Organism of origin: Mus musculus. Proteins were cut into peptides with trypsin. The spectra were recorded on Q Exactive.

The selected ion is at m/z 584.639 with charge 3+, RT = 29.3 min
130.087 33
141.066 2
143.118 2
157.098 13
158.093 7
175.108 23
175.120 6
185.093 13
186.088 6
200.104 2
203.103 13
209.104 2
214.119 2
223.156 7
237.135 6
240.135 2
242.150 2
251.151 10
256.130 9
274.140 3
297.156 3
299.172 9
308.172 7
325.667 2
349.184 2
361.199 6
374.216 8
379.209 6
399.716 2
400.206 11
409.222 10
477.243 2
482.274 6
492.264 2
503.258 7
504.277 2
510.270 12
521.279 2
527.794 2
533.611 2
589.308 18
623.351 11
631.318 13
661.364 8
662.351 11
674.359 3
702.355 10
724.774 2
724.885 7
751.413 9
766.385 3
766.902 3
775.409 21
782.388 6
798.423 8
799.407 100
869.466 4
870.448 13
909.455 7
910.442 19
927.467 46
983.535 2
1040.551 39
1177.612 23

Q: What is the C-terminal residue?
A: It is arginine (R).

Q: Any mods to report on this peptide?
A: None.

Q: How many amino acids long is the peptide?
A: Its length is 16 residues.

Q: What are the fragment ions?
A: y1 175.12, y3 374.22, y4 503.26, y5 631.32, y6 702.36, y7 799.41, y7++ 400.21, y8 927.47, y9 1040.55, y10 1177.61, y10++ 589.31, y12++ 674.36, y13++ 724.89, y14++ 775.41, b2 203.10, y1-NH3 158.09, y7-NH3 782.39, y8-H2O 909.46, y8-NH3 910.44, y14-NH3++ 766.90, b2-H2O 185.09, a2 175.11, internal AQ 200.10, internal HI-CO 223.16, internal VH 237.14, internal IQ 242.15, internal HI 251.15, internal TTA-H2O 256.13, internal TTA 274.14, internal QPA 297.16, internal AVH 308.17, internal HIQ 379.21, internal TAVH 409.22

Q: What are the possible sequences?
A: TTTTAVHIQPAQEQAR
Confidence: 99%

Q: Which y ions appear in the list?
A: y1, y3, y4, y5, y6, y7, y8, y9, y10, y12, y13 and y14.

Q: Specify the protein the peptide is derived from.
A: Titin (Ttn, A2ASS6), residues 452 to 467.

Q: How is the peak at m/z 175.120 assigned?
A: The signal at m/z 175.120 corresponds to y1, namely the last residue (R), charge 1+.

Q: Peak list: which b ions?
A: b2.